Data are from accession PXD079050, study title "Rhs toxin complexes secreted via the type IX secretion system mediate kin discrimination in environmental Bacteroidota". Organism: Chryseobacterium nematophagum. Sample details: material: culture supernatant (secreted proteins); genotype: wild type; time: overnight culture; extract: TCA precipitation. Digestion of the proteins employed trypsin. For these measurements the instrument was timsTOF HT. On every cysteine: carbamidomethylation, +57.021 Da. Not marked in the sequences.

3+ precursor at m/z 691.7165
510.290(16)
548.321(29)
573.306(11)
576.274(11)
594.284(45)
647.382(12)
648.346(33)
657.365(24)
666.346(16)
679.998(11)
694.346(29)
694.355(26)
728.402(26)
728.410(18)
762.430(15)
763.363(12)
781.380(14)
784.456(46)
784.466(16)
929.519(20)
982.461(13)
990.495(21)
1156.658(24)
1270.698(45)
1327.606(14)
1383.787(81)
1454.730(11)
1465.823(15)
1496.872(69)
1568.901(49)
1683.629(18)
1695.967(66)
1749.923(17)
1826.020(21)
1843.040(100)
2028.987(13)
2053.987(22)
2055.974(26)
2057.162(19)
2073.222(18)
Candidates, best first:
  TEFQALLNRAPNAVPIYR (0.99)
Chemical formula: C94H149N27O26 | Monoisotopic mass: 2072.1167 Da | Error: +5.3 ppm | Explained intensity: 47% | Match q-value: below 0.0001 | Source protein: MACPF domain-containing protein (D1632_02700, A0A3M7LDU7) | Taxon: Chryseobacterium nematophagum | Measured neutral mass: 2072.128 Da | Stretches of unproven order: T1-E2, R9-A10, P11-A13, P15-R18
Peaks accounted for:
* 1843.040 = y16
* 1383.787 = y12
* 1496.872 = y13
* 1695.967 = y15
* 784.456 = y14++
* 1270.698 = y11
* 548.321 = y4
* 1156.658 = y10
* 1826.020 = y16-NH3
* 929.519 = y8
* 647.382 = y5